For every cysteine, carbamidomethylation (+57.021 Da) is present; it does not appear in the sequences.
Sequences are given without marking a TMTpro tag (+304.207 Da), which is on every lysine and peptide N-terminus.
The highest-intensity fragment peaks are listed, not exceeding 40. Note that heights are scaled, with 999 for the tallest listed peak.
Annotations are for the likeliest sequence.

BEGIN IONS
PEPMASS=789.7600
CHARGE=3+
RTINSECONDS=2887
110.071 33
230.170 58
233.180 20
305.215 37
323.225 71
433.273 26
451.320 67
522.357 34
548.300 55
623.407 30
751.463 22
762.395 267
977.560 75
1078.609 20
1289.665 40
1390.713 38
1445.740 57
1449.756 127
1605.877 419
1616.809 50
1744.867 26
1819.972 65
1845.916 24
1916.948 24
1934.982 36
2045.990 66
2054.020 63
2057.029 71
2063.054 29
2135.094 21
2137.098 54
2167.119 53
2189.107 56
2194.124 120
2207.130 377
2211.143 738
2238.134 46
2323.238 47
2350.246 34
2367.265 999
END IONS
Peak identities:
- y1, 451.320
- y2, 522.357
- y3, 623.407
- y4, 751.463
- y6, 977.560
- y7, 1078.609
- y11, 1605.877
- y13, 1819.972
- b1, 433.273
- b2, 548.300
- b4, 762.395
- b8, 1289.665
- b9, 1390.713
- b11, 1616.809
- b12, 1744.867
- b13, 1845.916
- b14, 1916.948
- parent, 2367.265
- cleaved tag, 305.215
Putative peptide: QDVDIREETPEQTAK
Conf.: 0.99
Modified residues: only the fixed ones
Chemical formula: C88[13C]14H169N23[15N]4O36
Calculated monoisotopic mass: 2366.2575 Da
Matched intensity: 52%
Bonds covered: 9 of 14
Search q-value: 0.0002
Source protein: Intraflagellar transport protein 81 homolog (Ift81, P83829)
Location: 49-63
Species: Rattus norvegicus
Observed mass: 2366.258 Da
Stretches of unproven order: V3-D4, I5-E8, P10-E11

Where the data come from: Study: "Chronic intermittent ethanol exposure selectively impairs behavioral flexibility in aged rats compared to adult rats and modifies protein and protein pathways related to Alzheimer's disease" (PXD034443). Sampled organism(s): Rattus norvegicus. Experimental condition: material: hippocampus; time: young adult (8 weeks old at start); tmt mix: ethanol gavage and water gavage rats; fraction: 9. Digestion enzyme: trypsin. The experiment used Q Exactive HF as its mass spectrometer.